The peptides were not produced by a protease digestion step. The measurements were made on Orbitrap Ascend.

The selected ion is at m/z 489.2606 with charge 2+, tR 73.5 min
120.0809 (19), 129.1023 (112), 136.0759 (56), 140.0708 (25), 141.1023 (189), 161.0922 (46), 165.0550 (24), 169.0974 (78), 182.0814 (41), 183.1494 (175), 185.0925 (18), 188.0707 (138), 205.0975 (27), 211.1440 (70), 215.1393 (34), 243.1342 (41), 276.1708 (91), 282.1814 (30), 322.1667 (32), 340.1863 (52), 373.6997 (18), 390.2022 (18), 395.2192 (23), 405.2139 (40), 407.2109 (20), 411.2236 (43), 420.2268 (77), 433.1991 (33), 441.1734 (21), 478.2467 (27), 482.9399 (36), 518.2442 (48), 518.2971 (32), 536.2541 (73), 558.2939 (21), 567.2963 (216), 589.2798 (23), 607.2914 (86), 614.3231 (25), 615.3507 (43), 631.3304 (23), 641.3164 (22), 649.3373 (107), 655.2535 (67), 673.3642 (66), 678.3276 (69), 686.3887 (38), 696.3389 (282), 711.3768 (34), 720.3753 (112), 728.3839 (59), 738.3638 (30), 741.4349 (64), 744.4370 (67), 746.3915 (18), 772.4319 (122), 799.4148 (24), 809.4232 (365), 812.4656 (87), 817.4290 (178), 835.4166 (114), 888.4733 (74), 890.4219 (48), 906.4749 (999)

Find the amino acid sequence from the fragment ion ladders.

The precursor, m/z 489.2606 with charge state 2+, has neutral mass 976.507 Da.

y series, read from the C-terminus, starting from water plus a proton (19.018):
y2 161.0922: +142.0744 = possibly A + A
y4 420.2268: +259.1346 = maybe K + M; order not shown
y5 567.2963: +147.0695 = F
y6 696.3389: +129.0426 = E
y7 809.4232: +113.0843 = L/I
y8 906.4749: +97.0517 = P
From the final y ion to the full peptide (MH+): 71.04 = A

b series from the N-terminal end, starting value H+ (1.007):
b2 169.0974: +168.0901 = maybe A + P; order not shown
b3 282.1814: +113.0840 = L/I
b4 411.2236: +129.0422 = E
b5 558.2939: +147.0703 = F
b6 686.3887: +128.0948 = K
b7 817.4290: +131.0403 = M
b8 888.4733: +71.0443 = A
Last b -> MH+ - H2O (whole peptide): 71.03 = A

The match is APLEFKMAA (calculated mass 976.505 Da). The ladders do not distinguish L from I.

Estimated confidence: firm
Fragment ions:
120.0809: imm F
141.1023: a2
161.0922: y2
169.0974: b2
183.1494: int(PL-CO)
211.1440: int(PL)
215.1393: int(LE-CO)
243.1342: int(LE)
276.1708: int(FK)
282.1814: b3
340.1863: int(PLE)
390.2022: int(LEF)
405.2139: y7^2
407.2109: int(FKM)
411.2236: b4
420.2268: y4
478.2467: int(FKMA)
518.2971: int(LEFK)
536.2541: int(EFKM)
558.2939: b5
567.2963: y5
615.3507: int(PLEFK)
678.3276: y6-H2O
686.3887: b6
696.3389: y6
746.3915: int(PLEFKM)
799.4148: b7-H2O
809.4232: y7
817.4290: b7
888.4733: b8
906.4749: y8